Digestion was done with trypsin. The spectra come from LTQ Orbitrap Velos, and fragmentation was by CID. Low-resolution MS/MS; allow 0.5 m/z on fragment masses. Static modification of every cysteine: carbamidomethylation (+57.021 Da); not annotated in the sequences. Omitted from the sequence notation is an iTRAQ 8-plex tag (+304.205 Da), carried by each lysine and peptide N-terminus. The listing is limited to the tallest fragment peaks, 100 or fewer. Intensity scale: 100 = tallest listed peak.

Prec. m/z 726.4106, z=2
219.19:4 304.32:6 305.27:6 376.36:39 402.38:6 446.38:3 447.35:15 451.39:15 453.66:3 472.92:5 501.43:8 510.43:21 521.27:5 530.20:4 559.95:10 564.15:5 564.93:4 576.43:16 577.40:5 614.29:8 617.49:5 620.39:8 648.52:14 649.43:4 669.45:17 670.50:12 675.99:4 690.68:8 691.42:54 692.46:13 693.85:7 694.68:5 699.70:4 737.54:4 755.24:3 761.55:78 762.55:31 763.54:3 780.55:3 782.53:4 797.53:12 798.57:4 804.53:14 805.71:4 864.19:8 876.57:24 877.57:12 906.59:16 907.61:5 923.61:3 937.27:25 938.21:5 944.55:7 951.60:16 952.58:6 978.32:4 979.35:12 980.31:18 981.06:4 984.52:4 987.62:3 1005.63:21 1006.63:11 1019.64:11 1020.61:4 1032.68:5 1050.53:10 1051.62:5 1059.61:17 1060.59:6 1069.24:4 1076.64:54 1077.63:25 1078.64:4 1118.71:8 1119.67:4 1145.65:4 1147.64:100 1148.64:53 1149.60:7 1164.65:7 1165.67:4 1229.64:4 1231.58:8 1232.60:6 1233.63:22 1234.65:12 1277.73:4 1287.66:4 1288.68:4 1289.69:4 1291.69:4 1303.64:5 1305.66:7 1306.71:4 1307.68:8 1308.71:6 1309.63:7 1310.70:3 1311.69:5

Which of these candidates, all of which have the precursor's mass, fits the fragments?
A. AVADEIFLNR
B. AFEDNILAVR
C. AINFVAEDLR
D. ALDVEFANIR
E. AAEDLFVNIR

Which one? E, AAEDLFVNIR.

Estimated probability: 99%
Labelled peaks:
376.36: b1+
402.38: y3+
447.35: b2+
501.43: y4+
576.43: b3+
577.40: b3+ isotope
648.52: y5+
649.43: y5+ isotope
691.42: b4+
692.46: b4+ isotope
761.55: y6+
762.55: y6+ isotope
804.53: b5+
805.71: b5+ isotope
876.57: y7+
877.57: y7+ isotope
923.61: a6+
951.60: b6+
952.58: b6+ isotope
987.62: y8-H2O+
1005.63: y8+
1006.63: y8+ isotope
1032.68: b7-H2O+
1050.53: b7+
1051.62: b7+ isotope
1059.61: y9-NH3+
1060.59: y9-NH3+ isotope
1076.64: y9+
1077.63: y9+ isotope
1147.64: b8-NH3+
1148.64: b8-NH3+ isotope
1164.65: b8+
1165.67: b8+ isotope
1277.73: b9+